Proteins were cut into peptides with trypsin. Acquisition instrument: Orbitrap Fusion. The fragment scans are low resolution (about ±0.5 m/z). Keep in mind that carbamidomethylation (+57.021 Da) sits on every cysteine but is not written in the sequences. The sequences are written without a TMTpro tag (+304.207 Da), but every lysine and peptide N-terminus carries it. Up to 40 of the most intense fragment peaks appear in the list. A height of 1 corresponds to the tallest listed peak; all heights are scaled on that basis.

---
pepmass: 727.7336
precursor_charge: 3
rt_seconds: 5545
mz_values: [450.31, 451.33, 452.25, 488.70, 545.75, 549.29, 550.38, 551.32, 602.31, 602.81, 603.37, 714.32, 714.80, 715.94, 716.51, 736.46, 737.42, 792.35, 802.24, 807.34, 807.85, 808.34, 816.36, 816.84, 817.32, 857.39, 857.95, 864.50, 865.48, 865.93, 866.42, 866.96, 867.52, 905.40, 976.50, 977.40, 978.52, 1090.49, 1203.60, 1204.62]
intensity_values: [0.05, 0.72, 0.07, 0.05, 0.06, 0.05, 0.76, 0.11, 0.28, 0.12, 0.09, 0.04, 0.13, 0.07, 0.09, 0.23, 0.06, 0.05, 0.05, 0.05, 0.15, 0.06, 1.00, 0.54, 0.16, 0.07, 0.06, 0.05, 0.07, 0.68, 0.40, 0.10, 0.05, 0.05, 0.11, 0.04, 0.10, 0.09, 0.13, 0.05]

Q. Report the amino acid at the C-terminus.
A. K, lysine.

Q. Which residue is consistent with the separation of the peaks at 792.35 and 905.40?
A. gap=113.05; residue=leucine or isoleucine (L/I); residue mass=113.08

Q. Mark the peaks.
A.
451.33 y1 +K
550.38 y2 +V
736.46 y3 +W
864.50 y4 +Q
978.52 y5 +N
792.35 b4
905.40 b5 +L
976.50 b6 +A
488.70 b6^2
1090.49 b7 +N
545.75 b7^2
1203.60 b8 +I
602.31 b8^2
816.36 b11^2 +NQW
865.93 b12^2 +V
714.32 b10-H2O^2
807.34 b11-H2O^2
452.25 y1 iso1
551.32 y2 iso1
737.42 y3 iso1
977.40 b6 iso1
1204.62 b8 iso1

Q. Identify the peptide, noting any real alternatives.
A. QEDDLANINQWVK [confident]